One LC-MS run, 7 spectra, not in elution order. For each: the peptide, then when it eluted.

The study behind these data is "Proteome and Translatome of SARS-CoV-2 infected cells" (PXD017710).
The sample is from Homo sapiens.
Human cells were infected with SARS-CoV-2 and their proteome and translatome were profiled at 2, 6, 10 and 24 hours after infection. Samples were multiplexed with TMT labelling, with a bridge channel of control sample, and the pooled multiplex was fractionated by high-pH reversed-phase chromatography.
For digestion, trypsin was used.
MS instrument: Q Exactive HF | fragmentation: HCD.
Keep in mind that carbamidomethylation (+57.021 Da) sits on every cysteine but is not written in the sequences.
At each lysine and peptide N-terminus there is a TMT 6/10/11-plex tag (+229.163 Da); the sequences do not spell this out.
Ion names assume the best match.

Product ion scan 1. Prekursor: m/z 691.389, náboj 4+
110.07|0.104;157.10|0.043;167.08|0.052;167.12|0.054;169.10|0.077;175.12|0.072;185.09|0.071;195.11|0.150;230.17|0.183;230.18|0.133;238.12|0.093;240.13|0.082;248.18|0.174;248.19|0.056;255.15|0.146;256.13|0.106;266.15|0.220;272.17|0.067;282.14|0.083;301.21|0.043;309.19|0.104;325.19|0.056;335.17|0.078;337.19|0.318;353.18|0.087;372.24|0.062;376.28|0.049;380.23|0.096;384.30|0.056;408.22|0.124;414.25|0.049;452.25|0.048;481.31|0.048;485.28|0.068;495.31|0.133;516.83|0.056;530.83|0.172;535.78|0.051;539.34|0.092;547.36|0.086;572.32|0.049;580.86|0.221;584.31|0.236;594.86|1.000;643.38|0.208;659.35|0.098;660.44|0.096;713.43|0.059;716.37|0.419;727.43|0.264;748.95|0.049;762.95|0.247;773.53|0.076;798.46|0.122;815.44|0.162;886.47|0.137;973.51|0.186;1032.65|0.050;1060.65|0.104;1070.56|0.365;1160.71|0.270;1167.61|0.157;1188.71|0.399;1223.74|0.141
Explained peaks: 157.10 -> internal-VG, 167.08 -> internal-PS-H2O, 167.12 -> internal-PP-CO, 169.10 -> internal-AP, 175.12 -> y1+, 185.09 -> internal-PS, 195.11 -> internal-PP, 230.17 -> cleaved tag, 238.12 -> internal-PSA-H2O, 240.13 -> internal-PAA, 255.15 -> y2-NH3+, 256.13 -> internal-PSA, 266.15 -> internal-PAP, 272.17 -> y2+, 282.14 -> internal-PPS, 301.21 -> b1+, 337.19 -> internal-PPAA, 353.18 -> internal-APPS, 372.24 -> b2+, 408.22 -> y9++, 414.25 -> y4+, 452.25 -> internal-PPSAV, 485.28 -> y5+, 495.31 -> b8++, 530.83 -> b9++, 535.78 -> y12++, 572.32 -> y6+, 584.31 -> y13++, 594.86 -> b10++, 643.38 -> b11++, 659.35 -> y7+, 716.37 -> y8+, 727.43 -> b13++, 762.95 -> b14++, 798.46 -> b15++, 815.44 -> y9+, 886.47 -> y10+, 973.51 -> y11+, 1032.65 -> a9+, 1060.65 -> b9+, 1070.56 -> y12+, 1160.71 -> a10+, 1167.61 -> y13+, 1188.71 -> b10+
Call: AAPRPAPVAQPPAAAPPSAVGSSAAAPR
Confidence: secure
Elution time: 50.9 minutes

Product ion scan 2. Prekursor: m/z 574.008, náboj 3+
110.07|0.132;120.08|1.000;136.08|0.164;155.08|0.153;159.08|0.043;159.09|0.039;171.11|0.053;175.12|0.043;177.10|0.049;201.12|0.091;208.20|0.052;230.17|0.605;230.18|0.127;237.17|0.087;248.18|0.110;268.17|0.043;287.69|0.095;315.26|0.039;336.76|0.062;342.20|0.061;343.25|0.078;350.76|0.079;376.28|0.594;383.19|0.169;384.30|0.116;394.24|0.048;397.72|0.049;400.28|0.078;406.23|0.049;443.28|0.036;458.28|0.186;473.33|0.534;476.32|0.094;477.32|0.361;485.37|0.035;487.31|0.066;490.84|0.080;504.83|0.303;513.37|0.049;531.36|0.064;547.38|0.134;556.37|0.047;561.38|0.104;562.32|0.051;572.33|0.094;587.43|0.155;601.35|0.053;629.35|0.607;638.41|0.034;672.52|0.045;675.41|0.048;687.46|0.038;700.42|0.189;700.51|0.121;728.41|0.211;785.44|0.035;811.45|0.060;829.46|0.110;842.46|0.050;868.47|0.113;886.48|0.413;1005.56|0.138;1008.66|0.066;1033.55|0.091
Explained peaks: 120.08 -> immonium F, 159.08 -> internal-TG, 201.12 -> internal-VT, 230.17 -> cleaved tag, 287.69 -> y3++, 315.26 -> a1+, 343.25 -> b1+, 376.28 -> y1+, 458.28 -> b2+, 477.32 -> y2+, 556.37 -> y3-H2O+, 572.33 -> b3+, 601.35 -> a4+, 629.35 -> b4+, 687.46 -> y4+, 700.42 -> a5+, 728.41 -> b5+, 811.45 -> b6-H2O+, 829.46 -> b6+, 868.47 -> b7-H2O+, 886.48 -> b7+, 1005.56 -> a8+, 1033.55 -> b8+
Call: LDNGVTGFIPTK
Confidence: secure
Elution time: 98.4 minutes

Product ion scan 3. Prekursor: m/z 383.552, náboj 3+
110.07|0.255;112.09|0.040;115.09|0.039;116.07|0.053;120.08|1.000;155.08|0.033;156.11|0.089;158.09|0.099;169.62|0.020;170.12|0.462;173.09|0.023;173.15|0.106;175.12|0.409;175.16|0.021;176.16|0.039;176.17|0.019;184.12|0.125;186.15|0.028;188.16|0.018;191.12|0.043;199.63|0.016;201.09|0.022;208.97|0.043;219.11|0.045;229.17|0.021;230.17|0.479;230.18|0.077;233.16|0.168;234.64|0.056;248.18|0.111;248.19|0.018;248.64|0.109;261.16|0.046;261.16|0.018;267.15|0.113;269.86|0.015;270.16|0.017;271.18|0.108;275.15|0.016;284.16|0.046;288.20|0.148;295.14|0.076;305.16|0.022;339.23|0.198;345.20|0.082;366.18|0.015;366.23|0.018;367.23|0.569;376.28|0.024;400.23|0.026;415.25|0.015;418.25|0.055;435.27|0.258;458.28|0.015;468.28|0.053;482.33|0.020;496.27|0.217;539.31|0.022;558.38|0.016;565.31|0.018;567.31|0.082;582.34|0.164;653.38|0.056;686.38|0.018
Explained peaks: 110.07 -> immonium H, 112.09 -> immonium R-NH3, 120.08 -> immonium F, 158.09 -> y1-NH3+, 173.09 -> internal-EA-CO, 175.12 -> y1+, 184.12 -> b1++, 191.12 -> internal-AF-CO, 201.09 -> internal-EA, 219.11 -> internal-AF, 230.17 -> cleaved tag, 233.16 -> internal-FI-CO, 248.64 -> b2++, 261.16 -> internal-FI, 267.15 -> internal-FF-CO, 271.18 -> y2-NH3+, 275.15 -> b3-H2O++, 284.16 -> b3++, 288.20 -> y2+, 295.14 -> internal-FF, 339.23 -> a1+, 366.18 -> internal-AFF, 367.23 -> b1+, 418.25 -> y3-NH3+, 435.27 -> y3+, 468.28 -> a2+, 496.27 -> b2+, 539.31 -> a3+, 565.31 -> y4-NH3+, 567.31 -> b3+, 582.34 -> y4+, 653.38 -> y5+
Call: HEAFFIR
Confidence: secure
Elution time: 42.1 minutes

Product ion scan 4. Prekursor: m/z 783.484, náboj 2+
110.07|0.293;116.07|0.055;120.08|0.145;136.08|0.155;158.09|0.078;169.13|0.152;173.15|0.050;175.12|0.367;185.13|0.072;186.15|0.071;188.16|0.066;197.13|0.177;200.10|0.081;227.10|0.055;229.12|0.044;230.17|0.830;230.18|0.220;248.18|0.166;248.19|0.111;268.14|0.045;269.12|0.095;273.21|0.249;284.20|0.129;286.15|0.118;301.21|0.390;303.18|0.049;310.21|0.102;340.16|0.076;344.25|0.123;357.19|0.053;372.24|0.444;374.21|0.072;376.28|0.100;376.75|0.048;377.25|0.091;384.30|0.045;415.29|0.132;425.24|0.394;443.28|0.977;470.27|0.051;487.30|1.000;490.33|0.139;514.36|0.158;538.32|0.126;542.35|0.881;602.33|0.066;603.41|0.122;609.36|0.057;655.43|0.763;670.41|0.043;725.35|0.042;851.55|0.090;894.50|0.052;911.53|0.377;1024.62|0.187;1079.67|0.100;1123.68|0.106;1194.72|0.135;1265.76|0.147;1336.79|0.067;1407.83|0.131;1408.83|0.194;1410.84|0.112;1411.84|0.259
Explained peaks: 158.09 -> y1-NH3+, 169.13 -> internal-PV-CO, 175.12 -> y1+, 185.13 -> internal-LA, 197.13 -> internal-PV, 200.10 -> internal-AQ, 229.12 -> internal-LD, 230.17 -> cleaved tag, 273.21 -> a1+, 284.20 -> internal-AVL, 286.15 -> y2-NH3+, 301.21 -> b1+, 303.18 -> y2+, 310.21 -> internal-VLP, 344.25 -> a2+, 357.19 -> y3-NH3+, 372.24 -> b2+, 374.21 -> y3+, 415.29 -> a3+, 425.24 -> internal-PVLD, 443.28 -> b3+, 470.27 -> y4-NH3+, 487.30 -> y4+, 514.36 -> a4+, 538.32 -> internal-PVLDL, 542.35 -> b4+, 602.33 -> y5+, 609.36 -> internal-PVLDLA, 655.43 -> b5+, 851.55 -> b7+, 894.50 -> y8-NH3+, 911.53 -> y8+, 1024.62 -> y9+, 1079.67 -> b9+, 1123.68 -> y10+, 1194.72 -> y11+, 1265.76 -> y12+
Call: AAAVLPVLDLAQR
Confidence: secure
Elution time: 116.4 minutes

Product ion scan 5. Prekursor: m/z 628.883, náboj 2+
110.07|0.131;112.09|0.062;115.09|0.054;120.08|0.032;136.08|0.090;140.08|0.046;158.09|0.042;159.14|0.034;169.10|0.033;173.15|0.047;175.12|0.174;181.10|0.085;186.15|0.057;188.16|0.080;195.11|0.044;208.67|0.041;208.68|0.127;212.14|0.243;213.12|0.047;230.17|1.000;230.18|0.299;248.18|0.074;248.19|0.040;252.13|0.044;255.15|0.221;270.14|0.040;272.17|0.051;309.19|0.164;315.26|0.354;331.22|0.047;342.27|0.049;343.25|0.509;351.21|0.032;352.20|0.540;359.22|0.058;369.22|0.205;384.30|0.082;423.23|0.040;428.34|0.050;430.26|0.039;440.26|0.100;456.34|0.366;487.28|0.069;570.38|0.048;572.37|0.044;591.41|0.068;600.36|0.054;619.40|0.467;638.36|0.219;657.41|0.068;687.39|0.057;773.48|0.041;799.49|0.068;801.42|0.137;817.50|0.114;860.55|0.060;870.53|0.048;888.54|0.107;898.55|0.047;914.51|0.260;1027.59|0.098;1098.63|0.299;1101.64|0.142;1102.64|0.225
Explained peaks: 112.09 -> immonium R-NH3, 136.08 -> immonium Y, 158.09 -> y1-NH3+, 169.10 -> internal-AP, 175.12 -> y1+, 195.11 -> internal-PP, 230.17 -> cleaved tag, 252.13 -> internal-PTA-H2O, 255.15 -> y2-NH3+, 270.14 -> internal-PTA, 272.17 -> y2+, 315.26 -> a1+, 343.25 -> b1+, 351.21 -> y3-H2O+, 352.20 -> y3-NH3+, 369.22 -> y3+, 423.23 -> y4-NH3+, 428.34 -> a2+, 440.26 -> y4+, 456.34 -> b2+, 591.41 -> a3+, 619.40 -> b3+, 638.36 -> y6+, 799.49 -> b5-H2O+, 801.42 -> y7+, 817.50 -> b5+, 860.55 -> a6+, 870.53 -> b6-H2O+, 888.54 -> b6+, 914.51 -> y8+
Call: IIYPTAPPR
Confidence: secure
Elution time: 61.1 minutes

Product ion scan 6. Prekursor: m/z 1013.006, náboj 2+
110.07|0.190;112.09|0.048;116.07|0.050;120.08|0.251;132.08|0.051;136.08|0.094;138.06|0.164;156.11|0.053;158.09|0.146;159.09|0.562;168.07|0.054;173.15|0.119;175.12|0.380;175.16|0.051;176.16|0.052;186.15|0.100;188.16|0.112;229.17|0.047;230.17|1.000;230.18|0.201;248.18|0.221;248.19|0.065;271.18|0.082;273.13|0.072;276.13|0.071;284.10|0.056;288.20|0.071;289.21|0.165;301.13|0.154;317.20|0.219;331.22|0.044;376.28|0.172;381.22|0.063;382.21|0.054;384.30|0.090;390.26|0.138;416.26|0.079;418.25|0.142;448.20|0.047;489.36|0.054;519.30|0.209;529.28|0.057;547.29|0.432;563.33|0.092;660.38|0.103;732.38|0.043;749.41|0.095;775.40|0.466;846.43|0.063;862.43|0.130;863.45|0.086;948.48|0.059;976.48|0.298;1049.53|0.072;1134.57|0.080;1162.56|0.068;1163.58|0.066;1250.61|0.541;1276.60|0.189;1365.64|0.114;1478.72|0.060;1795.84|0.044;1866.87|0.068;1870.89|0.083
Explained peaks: 112.09 -> immonium R-NH3, 120.08 -> immonium F, 158.09 -> y1-NH3+, 159.09 -> immonium W, 175.12 -> y1+, 230.17 -> cleaved tag, 271.18 -> y2-NH3+, 273.13 -> internal-NW-CO, 276.13 -> internal-FQ, 288.20 -> y2+, 289.21 -> a1+, 301.13 -> internal-NW, 317.20 -> b1+, 390.26 -> a2+, 416.26 -> y3+, 418.25 -> b2+, 448.20 -> internal-NWF, 519.30 -> a3+, 529.28 -> b3-H2O+, 547.29 -> b3+, 563.33 -> y4+, 660.38 -> b4+, 732.38 -> y5-NH3+, 749.41 -> y5+, 775.40 -> b5+, 846.43 -> y6-NH3+, 862.43 -> b6+, 863.45 -> y6+, 948.48 -> a7+, 976.48 -> b7+, 1049.53 -> y7+, 1134.57 -> a8+, 1162.56 -> b8+, 1163.58 -> y8+, 1250.61 -> y9+, 1276.60 -> b9+, 1365.64 -> y10+, 1478.72 -> y11+
Call: STELDSNWNWFQLR
Confidence: secure
Elution time: 123.9 minutes

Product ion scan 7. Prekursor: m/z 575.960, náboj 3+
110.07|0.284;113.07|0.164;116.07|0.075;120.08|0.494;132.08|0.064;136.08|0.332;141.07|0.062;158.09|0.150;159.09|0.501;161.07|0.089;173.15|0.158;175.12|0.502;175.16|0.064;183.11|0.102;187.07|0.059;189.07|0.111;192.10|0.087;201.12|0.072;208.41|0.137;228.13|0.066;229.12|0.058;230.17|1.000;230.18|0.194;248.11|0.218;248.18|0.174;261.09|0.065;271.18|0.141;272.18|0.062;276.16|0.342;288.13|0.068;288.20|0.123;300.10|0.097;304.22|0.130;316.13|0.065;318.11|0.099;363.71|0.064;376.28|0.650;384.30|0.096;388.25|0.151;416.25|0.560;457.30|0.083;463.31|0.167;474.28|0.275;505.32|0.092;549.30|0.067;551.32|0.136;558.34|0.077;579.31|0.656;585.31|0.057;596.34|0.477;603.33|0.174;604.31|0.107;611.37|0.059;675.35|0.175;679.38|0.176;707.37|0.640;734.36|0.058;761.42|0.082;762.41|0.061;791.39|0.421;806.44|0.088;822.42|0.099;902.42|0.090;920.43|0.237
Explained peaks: 136.08 -> immonium Y, 158.09 -> y1-NH3+, 159.09 -> immonium W, 161.07 -> internal-GM-CO, 175.12 -> y1+, 187.07 -> internal-EG, 189.07 -> internal-GM, 201.12 -> internal-VE-CO, 228.13 -> internal-QV, 229.12 -> internal-VE, 230.17 -> cleaved tag, 261.09 -> internal-ME, 271.18 -> y2-NH3+, 288.13 -> internal-EW-CO, 288.20 -> y2+, 300.10 -> internal-EGM-H2O, 316.13 -> internal-EW, 318.11 -> internal-EGM, 388.25 -> a1+, 416.25 -> b1+, 474.28 -> y3+, 551.32 -> a2+, 579.31 -> b2+, 585.31 -> y4-H2O+, 603.33 -> y4+, 679.38 -> a3+, 707.37 -> b3+, 734.36 -> y5+, 791.39 -> y6+, 806.44 -> b4+, 902.42 -> y7-H2O+, 920.43 -> y7+
Call: WYQVEGMEWLR
Confidence: secure
Elution time: 120.8 minutes